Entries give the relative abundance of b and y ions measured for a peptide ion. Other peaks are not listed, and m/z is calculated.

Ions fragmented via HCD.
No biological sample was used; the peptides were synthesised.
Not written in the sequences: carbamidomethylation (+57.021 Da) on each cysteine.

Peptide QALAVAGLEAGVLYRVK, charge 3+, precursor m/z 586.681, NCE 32
147.113 63% = y1,
200.103 18% = b2,
313.187 22% = b3,
339.719 14% = y5^2+,
402.282 12% = y3,
453.282 24% = y8^2+,
517.803 15% = y9^2+,
565.346 39% = y4,
602.856 39% = y11^2+,
638.375 100% = y12^2+,
678.430 64% = y5,
687.909 45% = y13^2+,
723.427 31% = y14^2+,
777.498 18% = y6,
779.969 30% = y15^2+,
834.520 78% = y7,
905.557 77% = y8,
1034.599 54% = y9

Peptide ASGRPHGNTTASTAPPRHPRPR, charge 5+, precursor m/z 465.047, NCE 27
159.076 43% = b2,
216.098 35% = b3,
303.659 63% = b6^2+,
332.170 52% = b7^2+,
338.202 23% = y8^3+,
389.191 74% = b8^2+,
395.564 36% = y10^3+,
424.574 48% = y11^3+,
448.253 57% = y12^3+,
481.936 74% = y13^3+,
506.799 84% = y8^2+,
515.618 40% = y14^3+,
553.633 38% = y15^3+,
572.640 81% = y16^3+,
592.842 38% = y10^2+,
636.358 100% = y11^2+,
671.876 75% = y12^2+,
722.400 52% = y13^2+

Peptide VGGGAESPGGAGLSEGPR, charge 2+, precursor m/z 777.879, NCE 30
157.097 2% = b2,
175.119 4% = y1,
271.140 5% = b4,
272.172 3% = y2,
329.193 12% = y3,
342.177 6% = b5,
471.220 6% = b6,
499.257 14% = y11^2+,
542.773 8% = y12^2+,
545.268 8% = y5,
558.252 5% = b7,
715.373 11% = y7,
728.345 2% = y17^2+,
786.410 5% = y8,
843.432 5% = y9,
900.453 10% = y10,
997.506 100% = y11,
1084.538 41% = y12,
1213.581 16% = y13,
1284.618 3% = y14

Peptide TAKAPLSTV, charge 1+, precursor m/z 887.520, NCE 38
118.086 3% = y1,
173.092 16% = b2,
219.134 14% = y2,
301.187 19% = b3,
306.166 16% = y3,
372.224 100% = b4,
419.250 4% = y4,
469.277 4% = b5,
516.303 49% = y5,
582.361 4% = b6,
587.340 10% = y6,
669.393 3% = b7,
715.435 3% = y7

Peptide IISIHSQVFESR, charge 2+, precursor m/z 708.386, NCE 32
175.119 11% = y1,
227.175 23% = b2,
262.151 30% = y2,
314.207 28% = b3,
391.194 5% = y3,
495.244 77% = y8^2+,
538.262 12% = y4,
551.786 10% = y9^2+,
564.350 11% = b5,
595.302 48% = y10^2+,
637.330 14% = y5,
651.382 3% = b6,
651.844 22% = y11^2+,
765.389 22% = y6,
852.421 100% = y7,
989.480 92% = y8,
1102.564 10% = y9,
1154.620 5% = b10,
1189.596 51% = y10

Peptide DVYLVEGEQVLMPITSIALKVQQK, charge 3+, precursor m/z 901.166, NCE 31
147.113 12% = y1,
215.103 22% = b2,
275.171 8% = y2,
378.166 100% = b3,
403.230 9% = y3,
491.250 62% = b4,
502.298 9% = y4,
590.318 17% = b5,
630.393 6% = y5,
663.411 33% = y12^2+,
719.361 8% = b6,
728.931 14% = y13^2+,
743.477 8% = y6,
785.473 18% = y14^2+,
814.515 8% = y7,
835.008 13% = y15^2+,
899.037 11% = y16^2+,
992.069 22% = y18^2+,
1056.590 27% = y19^2+,
1106.125 10% = y20^2+,
1115.678 14% = y10,
1325.815 79% = y12,
1456.856 20% = y13,
1569.940 10% = y14

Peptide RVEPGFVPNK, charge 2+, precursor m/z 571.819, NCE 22
147.113 9% = y1,
261.156 2% = y2,
358.208 78% = y3,
385.219 14% = b3,
393.219 3% = b7^2+,
441.745 2% = b8^2+,
457.277 6% = y4,
686.362 12% = b6,
758.420 13% = y7,
785.430 100% = b7,
996.526 7% = b9

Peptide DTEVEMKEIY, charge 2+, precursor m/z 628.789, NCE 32
182.081 100% = y1,
217.082 40% = b2,
295.165 12% = y2,
346.124 47% = b3,
417.189 4% = b7^2+,
445.193 17% = b4,
552.303 26% = y4,
574.235 27% = b5,
683.343 16% = y5,
705.276 14% = b6,
812.386 19% = y6,
833.371 11% = b7,
911.454 17% = y7,
962.414 89% = b8,
1040.497 10% = y8,
1075.498 14% = b9

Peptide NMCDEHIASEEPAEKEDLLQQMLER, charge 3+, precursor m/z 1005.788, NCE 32
175.119 50% = y1,
246.091 17% = b2,
304.162 10% = y2,
406.121 16% = b3,
417.246 19% = y3,
548.286 23% = y4,
676.345 40% = y5,
701.872 32% = y11^2+,
766.393 13% = y12^2+,
787.250 66% = b6,
804.403 74% = y6,
850.438 100% = y14^2+,
900.334 54% = b7,
917.487 70% = y7,
935.883 11% = b16^2+,
993.396 21% = b17^2+,
1022.996 17% = y17^2+,
1030.571 62% = y8,
1058.515 72% = y18^2+,
1115.057 25% = y19^2+,
1145.598 75% = y9,
1183.586 31% = y20^2+,
1187.446 22% = b10,
1274.641 91% = y10,
1305.621 18% = y22^2+,
1316.488 68% = b11,
1402.736 47% = y11,
1531.778 13% = y12,
1699.868 26% = y14

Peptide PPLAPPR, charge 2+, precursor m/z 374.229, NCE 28
175.119 8% = y1,
195.113 3% = b2,
272.172 2% = y2,
308.197 3% = b3,
325.703 100% = y6^2+,
369.224 24% = y3,
379.234 6% = b4,
440.262 51% = y4,
476.287 2% = b5,
553.346 38% = y5,
650.398 70% = y6

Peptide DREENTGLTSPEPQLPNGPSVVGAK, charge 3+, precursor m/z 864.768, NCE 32
147.113 26% = y1,
275.171 18% = y3,
374.240 20% = y4,
463.259 20% = y10^2+,
519.801 11% = y11^2+,
632.356 28% = y13^2+,
644.263 7% = b5,
657.393 14% = y7,
714.414 50% = y8,
802.333 22% = b7,
834.397 12% = b15^2+,
915.417 33% = b8,
925.510 94% = y10,
1016.464 34% = b9,
1038.594 15% = y11,
1103.496 66% = b10,
1263.706 13% = y13,
1329.592 100% = b12,
1667.787 10% = b15

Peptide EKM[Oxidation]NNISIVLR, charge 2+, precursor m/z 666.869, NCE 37
175.119 37% = y1,
258.145 7% = b2,
288.203 18% = y2,
387.271 24% = y3,
405.180 5% = b3,
500.355 19% = y4,
587.388 100% = y5,
602.348 4% = y10^2+,
633.266 1% = b5,
700.472 44% = y6,
814.515 34% = y7,
928.557 66% = y8,
1075.593 11% = y9

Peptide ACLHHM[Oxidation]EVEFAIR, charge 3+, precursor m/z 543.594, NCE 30
175.119 30% = y1,
232.075 44% = b2,
288.203 11% = y2,
310.142 4% = b5^2+,
359.240 23% = y3,
383.660 16% = b6^2+,
448.181 55% = b7^2+,
482.218 11% = b4,
497.715 19% = b8^2+,
506.309 78% = y4,
562.237 23% = b9^2+,
574.282 35% = y9^2+,
619.277 15% = b5,
635.351 100% = y5,
642.811 30% = y10^2+,
699.353 37% = y11^2+,
734.420 35% = y6,
779.369 16% = y12^2+,
863.462 26% = y7,
895.355 5% = b7,
1147.556 5% = y9